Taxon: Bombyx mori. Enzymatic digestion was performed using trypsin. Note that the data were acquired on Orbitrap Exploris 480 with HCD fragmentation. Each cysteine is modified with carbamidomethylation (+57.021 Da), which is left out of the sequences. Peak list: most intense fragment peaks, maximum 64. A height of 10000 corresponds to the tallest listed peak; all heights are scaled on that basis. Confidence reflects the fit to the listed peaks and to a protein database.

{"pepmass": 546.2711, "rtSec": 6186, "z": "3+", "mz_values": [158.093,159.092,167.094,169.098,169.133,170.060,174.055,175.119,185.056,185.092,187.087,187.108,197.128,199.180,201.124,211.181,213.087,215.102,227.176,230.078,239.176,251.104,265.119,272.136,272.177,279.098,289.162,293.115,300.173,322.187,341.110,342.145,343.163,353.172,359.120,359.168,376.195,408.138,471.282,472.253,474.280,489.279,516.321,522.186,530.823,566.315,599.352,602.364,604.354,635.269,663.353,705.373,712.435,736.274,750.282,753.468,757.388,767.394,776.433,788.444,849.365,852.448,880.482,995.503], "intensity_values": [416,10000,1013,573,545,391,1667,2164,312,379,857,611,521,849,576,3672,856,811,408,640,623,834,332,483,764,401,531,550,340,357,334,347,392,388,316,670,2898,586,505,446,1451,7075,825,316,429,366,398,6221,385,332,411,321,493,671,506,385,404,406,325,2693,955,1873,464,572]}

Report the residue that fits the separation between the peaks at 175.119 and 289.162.
The spacing of 114.043 matches asparagine (N), whose residue mass is 114.043.

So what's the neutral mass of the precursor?
Mass (neutral) 1635.791 Da, computed as (m/z − 1.00728) × 3.

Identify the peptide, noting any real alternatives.
VDYEDNLWILSNR
Match confidence: very high

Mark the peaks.
m/z 175.119: y1
m/z 289.162: y2
m/z 376.195: y3
m/z 489.279: y4
m/z 602.364: y5
m/z 788.444: y6
m/z 215.102: b2
m/z 736.274: b6
m/z 849.365: b7
m/z 158.093: y1-NH3
m/z 272.136: y2-NH3
m/z 359.168: y3-NH3
m/z 472.253: y4-NH3
m/z 187.108: a2
m/z 199.180: int(IL-CO)
m/z 201.124: int(LS)
m/z 227.176: int(IL)
m/z 230.078: int(DN)
m/z 251.104: int(DY-CO)
m/z 265.119: int(YE-CO)
m/z 272.177: int(LW-CO)
m/z 279.098: int(DY)
m/z 293.115: int(YE)
m/z 300.173: int(LW)
m/z 341.110: int(EDN-H2O)
m/z 343.163: int(DNL)
m/z 359.120: int(EDN)
m/z 408.138: int(DYE)
m/z 522.186: int(YEDN)
m/z 159.092: imm W

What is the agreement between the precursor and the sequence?
Taking 546.2704 as the calculated m/z, the error equals +1.3 ppm.